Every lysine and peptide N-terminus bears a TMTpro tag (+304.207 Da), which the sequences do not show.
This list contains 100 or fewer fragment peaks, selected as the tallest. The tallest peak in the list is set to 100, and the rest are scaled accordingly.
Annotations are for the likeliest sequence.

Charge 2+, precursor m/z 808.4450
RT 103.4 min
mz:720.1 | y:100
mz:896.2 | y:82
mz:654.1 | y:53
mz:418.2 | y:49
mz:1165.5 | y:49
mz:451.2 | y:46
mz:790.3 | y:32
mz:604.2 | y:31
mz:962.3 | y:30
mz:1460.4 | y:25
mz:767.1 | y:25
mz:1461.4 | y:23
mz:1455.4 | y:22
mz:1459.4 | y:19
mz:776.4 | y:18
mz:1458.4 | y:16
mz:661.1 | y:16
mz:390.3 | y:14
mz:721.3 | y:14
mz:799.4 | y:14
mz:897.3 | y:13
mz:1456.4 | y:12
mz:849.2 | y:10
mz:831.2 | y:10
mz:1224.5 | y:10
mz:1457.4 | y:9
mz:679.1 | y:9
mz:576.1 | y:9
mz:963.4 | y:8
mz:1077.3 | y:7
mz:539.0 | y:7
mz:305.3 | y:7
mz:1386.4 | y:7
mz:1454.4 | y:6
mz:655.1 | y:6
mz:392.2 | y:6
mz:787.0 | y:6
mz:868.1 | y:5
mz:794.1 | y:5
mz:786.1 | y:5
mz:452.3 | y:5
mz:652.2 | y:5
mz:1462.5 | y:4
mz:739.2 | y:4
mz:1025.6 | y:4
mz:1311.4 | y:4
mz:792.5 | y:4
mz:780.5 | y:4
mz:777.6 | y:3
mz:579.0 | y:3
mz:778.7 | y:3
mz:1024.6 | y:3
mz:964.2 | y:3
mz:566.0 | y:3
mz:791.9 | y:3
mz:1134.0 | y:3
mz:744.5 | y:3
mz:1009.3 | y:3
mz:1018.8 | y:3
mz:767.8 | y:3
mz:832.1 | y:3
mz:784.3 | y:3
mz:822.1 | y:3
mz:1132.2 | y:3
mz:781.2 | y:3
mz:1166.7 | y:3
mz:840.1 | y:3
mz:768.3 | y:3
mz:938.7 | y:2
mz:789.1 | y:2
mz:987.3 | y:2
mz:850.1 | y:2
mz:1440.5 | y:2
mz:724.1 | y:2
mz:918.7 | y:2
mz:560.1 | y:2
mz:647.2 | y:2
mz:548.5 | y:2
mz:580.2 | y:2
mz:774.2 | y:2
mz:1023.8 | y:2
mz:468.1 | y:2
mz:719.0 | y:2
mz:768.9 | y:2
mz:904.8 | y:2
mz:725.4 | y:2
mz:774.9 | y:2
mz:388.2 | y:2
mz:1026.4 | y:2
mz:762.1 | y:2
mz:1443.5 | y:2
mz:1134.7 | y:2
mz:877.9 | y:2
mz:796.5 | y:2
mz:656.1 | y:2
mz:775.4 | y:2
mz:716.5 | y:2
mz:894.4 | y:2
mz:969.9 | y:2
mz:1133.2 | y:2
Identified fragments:
mz,ion
392.2,b1
451.2,y1
452.3,y1 isotope
566.0,y2
654.1,b3
655.1,b3 isotope
720.1,y4
721.3,y4 isotope
767.1,b4
799.4,prec-18^2
831.2,y5-18
849.2,y5
850.1,y5 isotope
896.2,b5
897.3,b5 isotope
962.3,y6
963.4,y6 isotope
1077.3,y7
1165.5,b8
1224.5,y8
Best candidate: SFDIEPGDK
Chance of being right: 0.99
Next best: none in contention
Mods: only the fixed ones
Elemental formula: C60[13C]14H116N12[15N]4O23
Theoretical neutral mass: 1614.8750 Da
Precursor mass error: +0.3 ppm
Explained intensity: 49%
Cleavages seen: 7 of 8
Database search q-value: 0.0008

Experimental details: Organism of origin: Bacillus phage SPO1. Experimental condition: material: phage-infected cell lysate; extract: soluble protein after heat treatment (PISA); multiplexed conditions: buffer control, 3′3′-cGAMP 200 µM, 3′3′-cGG 200 µM; heat gradient 48–58 °C. For digestion, trypsin was used. Spectra were acquired by CID fragmentation; the instrument was Orbitrap Eclipse. Fragment tolerance: 0.5 m/z.